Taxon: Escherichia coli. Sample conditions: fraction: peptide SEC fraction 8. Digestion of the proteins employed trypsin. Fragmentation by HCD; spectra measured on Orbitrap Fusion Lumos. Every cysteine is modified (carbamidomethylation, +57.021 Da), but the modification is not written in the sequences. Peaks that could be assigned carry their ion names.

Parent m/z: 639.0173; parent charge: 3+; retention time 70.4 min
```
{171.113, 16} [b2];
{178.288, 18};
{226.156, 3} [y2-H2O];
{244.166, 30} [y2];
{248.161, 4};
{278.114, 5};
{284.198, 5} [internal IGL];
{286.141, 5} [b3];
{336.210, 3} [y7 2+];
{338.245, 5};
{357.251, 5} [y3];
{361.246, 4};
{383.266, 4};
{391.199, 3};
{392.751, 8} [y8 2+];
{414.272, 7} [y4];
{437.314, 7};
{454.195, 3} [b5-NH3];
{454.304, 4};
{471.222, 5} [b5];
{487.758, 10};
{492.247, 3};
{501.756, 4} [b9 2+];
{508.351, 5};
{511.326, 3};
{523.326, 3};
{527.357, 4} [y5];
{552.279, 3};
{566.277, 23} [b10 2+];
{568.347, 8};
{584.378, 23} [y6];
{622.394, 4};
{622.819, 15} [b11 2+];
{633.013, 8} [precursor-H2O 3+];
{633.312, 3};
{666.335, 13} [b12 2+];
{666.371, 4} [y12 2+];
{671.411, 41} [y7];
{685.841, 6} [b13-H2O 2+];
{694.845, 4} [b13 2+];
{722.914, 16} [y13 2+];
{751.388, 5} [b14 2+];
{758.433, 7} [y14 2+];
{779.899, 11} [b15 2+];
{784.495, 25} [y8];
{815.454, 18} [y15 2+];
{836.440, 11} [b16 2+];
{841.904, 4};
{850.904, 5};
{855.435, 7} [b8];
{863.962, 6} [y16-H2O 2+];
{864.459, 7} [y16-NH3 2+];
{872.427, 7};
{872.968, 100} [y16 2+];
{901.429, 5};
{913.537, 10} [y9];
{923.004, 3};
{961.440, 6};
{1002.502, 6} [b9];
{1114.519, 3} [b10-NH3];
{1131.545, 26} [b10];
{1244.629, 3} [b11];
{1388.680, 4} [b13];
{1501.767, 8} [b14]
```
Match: AVDNALRDFELSGIGLPK
Estimated confidence: confident
Calculated monoisotopic mass: 1914.0211 Da
Precursor mass error: +4.7 ppm
Intensity explained: 80%
Organism: Escherichia coli
Observed mass: 1914.030 Da
Residues the ladder does not order: A1-V2, R7-D8, P17-K18